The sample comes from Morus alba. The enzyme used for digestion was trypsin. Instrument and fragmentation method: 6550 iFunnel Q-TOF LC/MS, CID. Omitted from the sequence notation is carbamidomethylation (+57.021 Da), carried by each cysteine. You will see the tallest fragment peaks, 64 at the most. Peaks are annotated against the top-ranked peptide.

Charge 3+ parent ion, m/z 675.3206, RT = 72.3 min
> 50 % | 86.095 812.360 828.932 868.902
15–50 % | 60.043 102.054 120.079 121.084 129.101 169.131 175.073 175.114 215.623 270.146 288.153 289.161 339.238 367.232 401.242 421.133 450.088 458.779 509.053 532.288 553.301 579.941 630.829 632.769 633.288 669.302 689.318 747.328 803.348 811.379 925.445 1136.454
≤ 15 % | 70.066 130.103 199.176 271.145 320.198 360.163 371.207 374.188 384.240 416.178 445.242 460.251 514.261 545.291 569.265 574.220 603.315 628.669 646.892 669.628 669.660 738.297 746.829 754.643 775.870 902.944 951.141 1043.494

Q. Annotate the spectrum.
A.
738.297 → y6
1136.454 → y9 +PWD
632.769 → y10^2+ +K
689.318 → y11^2+ +I
746.829 → y12^2+ +D
812.360 → y13^2+ +M
868.902 → y14^2+ +L
925.445 → y15^2+ +I
175.073 → b2 +SS
288.153 → b3 +I
401.242 → b4 +L
532.288 → b5 +M
129.101 → y1-H2O
803.348 → y13-H2O^2+
270.146 → b3-H2O
514.261 → b5-H2O
60.043 → a1
669.302 → parent-H2O^3+
669.628 → parent-NH3^3+
339.238 → int IKP
70.066 → imm P
86.095 → imm L/I
102.054 → imm E

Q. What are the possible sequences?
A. SSILMDIKPWDDETDMK
P(correct): 0.99

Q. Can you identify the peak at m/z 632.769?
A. m/z 632.769 is assigned as y10^2+, that is, the last 10 residues (KPWDDETDMK), charge 2+.